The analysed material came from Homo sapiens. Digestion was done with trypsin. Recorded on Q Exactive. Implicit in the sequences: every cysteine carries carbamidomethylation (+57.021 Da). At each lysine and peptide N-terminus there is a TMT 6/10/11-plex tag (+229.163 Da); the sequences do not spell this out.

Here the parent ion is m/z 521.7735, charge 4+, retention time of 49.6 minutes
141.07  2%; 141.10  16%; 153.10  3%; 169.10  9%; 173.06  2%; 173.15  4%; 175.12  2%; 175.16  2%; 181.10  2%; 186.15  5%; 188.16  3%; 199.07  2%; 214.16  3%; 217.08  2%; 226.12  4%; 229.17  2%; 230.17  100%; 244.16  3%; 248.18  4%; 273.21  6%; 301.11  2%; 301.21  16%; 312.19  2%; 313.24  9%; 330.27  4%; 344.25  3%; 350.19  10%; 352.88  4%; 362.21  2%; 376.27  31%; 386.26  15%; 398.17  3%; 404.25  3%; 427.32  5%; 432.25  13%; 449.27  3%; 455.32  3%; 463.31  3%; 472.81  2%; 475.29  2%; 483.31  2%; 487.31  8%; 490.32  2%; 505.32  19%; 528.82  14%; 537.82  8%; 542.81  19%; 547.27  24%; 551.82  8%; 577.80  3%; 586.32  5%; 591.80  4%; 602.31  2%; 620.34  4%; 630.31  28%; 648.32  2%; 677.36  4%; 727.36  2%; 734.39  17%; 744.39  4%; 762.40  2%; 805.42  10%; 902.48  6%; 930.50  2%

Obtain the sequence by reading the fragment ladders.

Precursor m/z 521.7735, charge 4+, neutral mass 2083.065 Da.

y ladder, starting at 19.018 for water plus a proton, read from the C-terminus:
y1 376.27: +357.25 = K(+229.16)
y2 505.32: +129.05 = E
y3 620.34: +115.02 = D
y4 677.36: +57.02 = G
y5 734.39: +57.03 = G
y6 805.42: +71.03 = A
y7 902.48: +97.06 = P
From the final y ion to the whole peptide (MH+): 1181.59 = a stretch of undetermined residues

b ions in order from the N-terminus, measured from a proton (1.007):
b1 301.21: +300.20 = A with the terminal +229.16
b2 432.25: +131.04 = M
b3 547.27: +115.02 = D

b 547.27 plus y 902.48 differs from the neutral mass plus two protons by 635.33 = a stretch of undetermined residues

Sequence with mass gaps: AMD[635.33 Da]PAGGDEK.

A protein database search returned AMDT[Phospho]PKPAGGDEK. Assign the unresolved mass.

635.33 Da is T[Phospho]PK[TMT6plex], whose residues add up to 635.325.
The peptide's calculated mass is 2083.063 Da.

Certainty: 99%
What each peak is: [(230.17, "cleaved tag"), (376.27, "y_1"), (630.31, "b_4-H3PO4"), (547.27, "b_3"), (542.81, "b_6-H3PO4^2"), (505.32, "y_2"), (734.39, "y_5"), (301.21, "b_1"), (141.10, "int(PA-CO)"), (432.25, "b_2"), (805.42, "y_6"), (169.10, "int(PA)"), (487.31, "y_2-H2O"), (273.21, "a_1"), (902.48, "y_7"), (427.32, "int(PK-CO)"), (620.34, "y_3"), (226.12, "int(PAG)"), (677.36, "y_4"), (591.80, "b_6^2"), (398.17, "int(PAGGD)"), (404.25, "a_2"), (455.32, "int(PK)"), (244.16, "y_2-H2O^2"), (727.36, "b_5-H3PO4"), (173.06, "int(GD)"), (301.11, "int(AGGD)")]